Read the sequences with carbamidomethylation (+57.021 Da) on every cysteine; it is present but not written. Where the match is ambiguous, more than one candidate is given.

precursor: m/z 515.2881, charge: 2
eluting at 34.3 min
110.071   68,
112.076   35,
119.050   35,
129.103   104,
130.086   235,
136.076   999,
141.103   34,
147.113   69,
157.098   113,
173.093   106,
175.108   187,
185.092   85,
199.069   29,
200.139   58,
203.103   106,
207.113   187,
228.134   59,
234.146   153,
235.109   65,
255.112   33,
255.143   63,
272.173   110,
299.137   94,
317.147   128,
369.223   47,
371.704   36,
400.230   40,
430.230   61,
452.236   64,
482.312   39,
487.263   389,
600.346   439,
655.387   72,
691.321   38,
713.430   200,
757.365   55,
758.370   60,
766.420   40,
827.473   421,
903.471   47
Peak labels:
mz,ion
272.173,y2 +PR
400.230,y3 +Q
487.263,y4 +S
600.346,y5 +L
713.430,y6 +L
827.473,y7 +N
203.103,b2 +TT
317.147,b3 +N
430.230,b4 +L
255.143,y2-NH3
185.092,b2-H2O
299.137,b3-H2O
175.108,a2
200.139,int NL-CO
228.134,int NL
Likeliest peptide: TTNLLSQPR
Match probability: 0.99
PTMs: none; Matched intensity: 47%; Backbone bonds with an ion: 6 of 8; Organism: Homo sapiens; Peptide ends: one end was not made by the enzyme; Order not fixed by the main ion series: P8-R9

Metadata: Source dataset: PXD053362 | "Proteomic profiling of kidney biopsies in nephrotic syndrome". Organism: Homo sapiens. Sample conditions: material: laser-microdissected kidney biopsy tissue (FFPE); clinical group: idiopathic nephrotic syndrome. Proteins were digested with trypsin. Which instrument and fragmentation? Orbitrap Exploris 480 and HCD.